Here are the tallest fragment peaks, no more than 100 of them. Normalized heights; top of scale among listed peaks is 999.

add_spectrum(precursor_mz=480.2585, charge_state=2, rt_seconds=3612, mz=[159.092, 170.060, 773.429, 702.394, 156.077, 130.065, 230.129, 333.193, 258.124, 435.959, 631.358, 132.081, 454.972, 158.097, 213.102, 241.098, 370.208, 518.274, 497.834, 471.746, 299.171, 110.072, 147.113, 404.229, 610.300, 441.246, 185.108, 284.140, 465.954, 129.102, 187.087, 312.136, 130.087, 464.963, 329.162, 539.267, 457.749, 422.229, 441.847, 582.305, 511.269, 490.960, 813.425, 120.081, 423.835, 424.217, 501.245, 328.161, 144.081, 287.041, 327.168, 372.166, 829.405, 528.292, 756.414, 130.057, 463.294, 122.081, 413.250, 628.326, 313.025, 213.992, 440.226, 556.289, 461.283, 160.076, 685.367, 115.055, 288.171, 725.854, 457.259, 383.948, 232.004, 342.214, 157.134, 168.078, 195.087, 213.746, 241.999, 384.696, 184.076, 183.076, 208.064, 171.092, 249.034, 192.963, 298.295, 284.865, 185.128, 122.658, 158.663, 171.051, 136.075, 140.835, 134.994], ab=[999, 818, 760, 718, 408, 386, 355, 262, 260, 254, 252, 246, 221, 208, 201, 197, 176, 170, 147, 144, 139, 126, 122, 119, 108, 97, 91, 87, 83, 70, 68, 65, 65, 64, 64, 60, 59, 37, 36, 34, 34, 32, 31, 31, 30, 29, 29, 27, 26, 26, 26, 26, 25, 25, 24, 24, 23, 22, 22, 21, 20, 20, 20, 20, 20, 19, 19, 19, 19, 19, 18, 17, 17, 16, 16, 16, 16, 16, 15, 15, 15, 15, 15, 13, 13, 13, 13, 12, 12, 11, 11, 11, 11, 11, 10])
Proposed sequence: WAALNAWK
Certainty: secure, 99%
PTMs: none
Formula: C47H66N12O10
Share of listed intensity explained: 51%
Backbone bonds with an ion: 7 of 7
Organism: Homo sapiens
Neutral mass: 958.502 Da
Residues the ladder does not order: none
Annotated peaks: y1 at 147.113; y2 at 333.193; y3 at 404.229; y4 at 518.274; y5 at 631.358; y6 at 702.394; y7 at 773.429; b2 at 258.124; b3 at 329.162; b5 at 556.289; y1-H2O at 129.102; y1-NH3 at 130.087; y4-NH3 at 501.245; y6-NH3 at 685.367; b5-NH3 at 539.267; b6-NH3 at 610.300; a2 at 230.129; a5 at 528.292; prec-NH3^2 at 471.746; int AL-CO at 157.134; int AL at 185.128; int ALN at 299.171; int AALN at 370.208; int NAW at 372.166; Imm-W at 159.092

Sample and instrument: The sample was obtained from Homo sapiens. Which fragmentation method? HCD.